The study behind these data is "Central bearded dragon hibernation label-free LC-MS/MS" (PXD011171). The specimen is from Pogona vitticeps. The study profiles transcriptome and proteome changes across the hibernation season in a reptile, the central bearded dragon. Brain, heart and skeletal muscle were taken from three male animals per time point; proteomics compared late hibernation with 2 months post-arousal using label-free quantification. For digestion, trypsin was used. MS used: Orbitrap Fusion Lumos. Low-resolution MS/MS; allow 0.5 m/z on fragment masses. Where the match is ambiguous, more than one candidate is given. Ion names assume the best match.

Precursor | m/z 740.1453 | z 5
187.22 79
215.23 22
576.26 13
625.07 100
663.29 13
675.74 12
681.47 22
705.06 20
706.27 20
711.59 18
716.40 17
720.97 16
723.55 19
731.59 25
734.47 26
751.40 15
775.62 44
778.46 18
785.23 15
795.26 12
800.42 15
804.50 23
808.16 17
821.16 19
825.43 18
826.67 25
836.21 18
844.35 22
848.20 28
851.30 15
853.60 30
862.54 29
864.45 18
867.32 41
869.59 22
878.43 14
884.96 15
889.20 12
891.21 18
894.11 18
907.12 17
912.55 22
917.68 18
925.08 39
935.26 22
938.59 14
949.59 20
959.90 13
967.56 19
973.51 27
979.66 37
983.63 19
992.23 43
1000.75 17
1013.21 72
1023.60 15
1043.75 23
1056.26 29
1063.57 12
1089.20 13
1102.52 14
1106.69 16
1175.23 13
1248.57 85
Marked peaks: 187.22 a(2) | 215.23 b(2) | 576.26 y(9)++ | 625.07 b(18)+++ or y(10)++ | 681.47 y(11)++ | 775.62 y(13)++ | 869.59 y(15)++ | 878.43 y(7) | 925.08 y(26)+++ | 1013.21 y(19)++ or y(28)+++ | 1106.69 y(21)++ | 1175.23 y(22)++ | 1248.57 y(10)
Call: TIESTETYSQHAHSVGGSSSTSTIPIC(+57.02)RTSEEEK
Assignment confidence: very high, 99%
Modified residues: carbamidomethylation on C27
Formula: C151H242N44O62S
Share of listed intensity explained: 35%
Species: Pogona vitticeps
Order not shown by the fragments: T1-I2, E3-Y8, S9-A12, S14-S19, S20-T21, S22-T23, I26-C27, R28-K34